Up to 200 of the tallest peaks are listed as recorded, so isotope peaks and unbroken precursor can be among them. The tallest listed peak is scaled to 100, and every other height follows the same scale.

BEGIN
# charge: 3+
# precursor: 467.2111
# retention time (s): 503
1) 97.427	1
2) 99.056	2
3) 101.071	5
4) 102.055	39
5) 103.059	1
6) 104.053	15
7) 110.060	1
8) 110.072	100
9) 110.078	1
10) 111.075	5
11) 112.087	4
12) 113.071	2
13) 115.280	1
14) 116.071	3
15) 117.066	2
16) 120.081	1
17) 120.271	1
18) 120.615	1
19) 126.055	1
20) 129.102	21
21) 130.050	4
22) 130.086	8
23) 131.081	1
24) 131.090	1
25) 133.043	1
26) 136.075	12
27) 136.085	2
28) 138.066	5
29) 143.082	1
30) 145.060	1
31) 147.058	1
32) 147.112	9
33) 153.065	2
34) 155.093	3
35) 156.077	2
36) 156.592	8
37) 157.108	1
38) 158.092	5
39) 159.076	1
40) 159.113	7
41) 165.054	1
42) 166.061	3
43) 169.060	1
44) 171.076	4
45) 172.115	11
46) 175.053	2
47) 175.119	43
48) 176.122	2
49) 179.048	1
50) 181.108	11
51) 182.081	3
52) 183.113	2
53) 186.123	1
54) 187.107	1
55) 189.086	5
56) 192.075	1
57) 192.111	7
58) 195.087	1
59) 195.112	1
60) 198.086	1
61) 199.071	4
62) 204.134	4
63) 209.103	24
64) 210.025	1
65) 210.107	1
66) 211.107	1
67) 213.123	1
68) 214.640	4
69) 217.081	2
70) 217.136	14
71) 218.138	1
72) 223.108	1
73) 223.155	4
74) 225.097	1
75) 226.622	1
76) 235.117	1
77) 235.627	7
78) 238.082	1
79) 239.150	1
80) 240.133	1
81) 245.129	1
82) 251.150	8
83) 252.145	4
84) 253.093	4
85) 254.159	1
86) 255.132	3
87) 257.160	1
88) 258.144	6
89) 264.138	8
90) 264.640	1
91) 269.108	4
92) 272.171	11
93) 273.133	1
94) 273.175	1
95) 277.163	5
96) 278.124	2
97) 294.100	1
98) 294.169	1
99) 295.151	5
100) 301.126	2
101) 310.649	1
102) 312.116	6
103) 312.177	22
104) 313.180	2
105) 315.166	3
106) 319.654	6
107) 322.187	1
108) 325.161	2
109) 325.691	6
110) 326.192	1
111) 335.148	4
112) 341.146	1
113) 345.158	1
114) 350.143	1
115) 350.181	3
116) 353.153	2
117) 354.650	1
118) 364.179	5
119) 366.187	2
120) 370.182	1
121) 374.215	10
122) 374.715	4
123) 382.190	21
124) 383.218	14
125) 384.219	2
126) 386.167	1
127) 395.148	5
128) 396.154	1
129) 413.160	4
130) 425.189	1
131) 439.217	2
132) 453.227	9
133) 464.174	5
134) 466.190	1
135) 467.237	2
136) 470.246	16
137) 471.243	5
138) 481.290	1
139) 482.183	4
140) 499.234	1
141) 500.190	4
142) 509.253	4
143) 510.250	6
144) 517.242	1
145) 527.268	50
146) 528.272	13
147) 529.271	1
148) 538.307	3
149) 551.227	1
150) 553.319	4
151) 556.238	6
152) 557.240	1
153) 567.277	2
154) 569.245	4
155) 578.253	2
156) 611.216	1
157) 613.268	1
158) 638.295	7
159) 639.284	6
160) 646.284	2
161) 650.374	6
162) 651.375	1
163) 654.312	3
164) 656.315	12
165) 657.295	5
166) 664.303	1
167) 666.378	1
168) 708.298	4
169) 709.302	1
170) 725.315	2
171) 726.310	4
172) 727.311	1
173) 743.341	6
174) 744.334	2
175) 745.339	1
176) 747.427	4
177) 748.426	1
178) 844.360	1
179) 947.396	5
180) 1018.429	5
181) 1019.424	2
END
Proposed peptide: MLHACTSEGSAHR (prob. 99%)
Modified residues: none; Chemical formula: C55H90N20O19S2; Calculated monoisotopic mass: 1398.6133 Da; Error: -1.3 ppm; Explained intensity: 64%; Cleavages seen: 11 of 12; From protein: Hepatocyte growth factor activator serine protease (HGFAC, Q04756); Location: 118-130; Precursor neutral mass: 1398.611 Da; Order not shown by the fragments: M1-L2
Peak labels:
  175.119 y1
  312.177 y2
  156.592 y2 2+
  383.218 y3
  192.111 y3 2+
  470.246 y4
  235.627 y4 2+
  527.268 y5
  264.138 y5 2+
  656.315 y6
  743.341 y7
  947.396 y9
  1018.429 y10
  578.253 y11 2+
  245.129 b2
  382.190 b3
  453.227 b4
  556.238 b5
  157.108 y1-H2O
  158.092 y1-NH3
  294.169 y2-H2O
  295.151 y2-NH3
  366.187 y3-NH3
  226.622 y4-H2O 2+
  509.253 y5-H2O
  255.132 y5-H2O 2+
  638.295 y6-H2O
  319.654 y6-H2O 2+
  569.245 y11-H2O 2+
  364.179 b3-H2O
  726.310 b7-H2O
  217.136 a2
  117.066 int(GS-CO)
  131.081 int(SA-CO)
  145.060 int(GS)
  147.058 int(AC-CO)
  159.076 int(SA)
  171.076 int(TS-H2O)
  175.053 int(AC)
  181.108 int(HA-CO)
  189.086 int(TS)
  199.071 int(SE-H2O)
  209.103 int(HA)
  217.081 int(SE)
  223.155 int(LH-CO)
  251.150 int(LH)
  322.187 int(LHA)
  353.153 int(GSAH)
  413.160 int(HACT)
  102.055 immonium E
  104.053 immonium M
  110.072 immonium H
  112.087 immonium R-NH3
  103.059 immonium E isotope
  111.075 immonium H isotope
  176.122 y1 isotope
  210.107 int(HA) isotope
  218.138 a2 isotope
  264.640 y5 2+ isotope
  313.180 y2 isotope
  384.219 y3 isotope
  528.272 y5 isotope
  529.271 y5 2nd isotope
  557.240 b5 isotope
  727.311 b7-H2O isotope
  1019.424 y10 isotope

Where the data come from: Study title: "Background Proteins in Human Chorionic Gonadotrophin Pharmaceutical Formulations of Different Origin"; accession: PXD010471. The material is from Homo sapiens. Formulations dissolved in 50 mM TEAB, reduced with DTT, alkylated with iodoacetamide, trypsin-digested overnight; LC-MS/MS on a Q Exactive. Proteins were digested with trypsin. Peptides were fragmented with HCD and the spectra were recorded on Q Exactive.